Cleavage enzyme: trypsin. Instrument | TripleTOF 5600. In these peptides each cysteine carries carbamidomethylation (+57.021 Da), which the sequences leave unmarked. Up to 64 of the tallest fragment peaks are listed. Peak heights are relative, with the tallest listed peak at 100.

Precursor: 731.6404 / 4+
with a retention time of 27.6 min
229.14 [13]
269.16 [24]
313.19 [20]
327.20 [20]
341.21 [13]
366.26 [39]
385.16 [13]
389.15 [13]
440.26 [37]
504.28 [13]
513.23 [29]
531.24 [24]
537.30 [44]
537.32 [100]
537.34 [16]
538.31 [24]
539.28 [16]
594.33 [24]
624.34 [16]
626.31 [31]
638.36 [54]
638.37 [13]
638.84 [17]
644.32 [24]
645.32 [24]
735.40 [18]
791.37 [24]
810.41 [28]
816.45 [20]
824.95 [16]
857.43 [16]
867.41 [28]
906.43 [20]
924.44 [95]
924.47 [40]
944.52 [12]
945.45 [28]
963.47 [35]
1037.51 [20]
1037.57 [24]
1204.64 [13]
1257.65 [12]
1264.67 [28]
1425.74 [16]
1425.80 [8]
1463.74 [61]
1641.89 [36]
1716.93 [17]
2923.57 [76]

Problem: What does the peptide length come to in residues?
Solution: Peptide length = 31 residues.

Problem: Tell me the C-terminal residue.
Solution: It is arginine (R).

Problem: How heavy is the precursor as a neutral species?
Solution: The value is 2922.532 Da, the product of (m/z − 1.00728) and 4.

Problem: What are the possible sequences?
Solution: TATGEAIFTALQAIATVGAVIGGGDTPPPAR (near certain, 99%)

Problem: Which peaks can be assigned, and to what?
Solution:
229.14 y2-NH3
269.16 y5^2+
313.19 int(ALQ)
327.20 int(VGAV)
341.21 int(GAVI)
440.26 y4
513.23 b6-H2O
531.24 b6
537.32 y5
538.31 y5 isotope
624.34 y14-NH3^2+
626.31 b7-H2O
638.36 y6
644.32 b7
735.40 y7-H2O
791.37 b8
810.41 y8
816.45 y18-NH3^2+
824.95 y18^2+
867.41 y9
906.43 y10-H2O
924.44 y10
924.47 y20^2+
945.45 b10-H2O
963.47 b10
1037.51 y11
1204.64 b12
1257.65 b13-H2O
1264.67 y14
1641.89 b17-H2O
1716.93 b18
2923.57 p

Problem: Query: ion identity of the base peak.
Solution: For m/z 537.32, the assignment is y5: the last 5 residues (PPPAR), charge 1+.

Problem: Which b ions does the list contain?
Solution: b6, b7, b8, b10, b12 and b18.

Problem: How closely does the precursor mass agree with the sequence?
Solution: Calc. m/z 731.6435, error -4.3 ppm.

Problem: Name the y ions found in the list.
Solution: y4, y5, y6, y8, y9, y10, y11, y14, y18 and y20.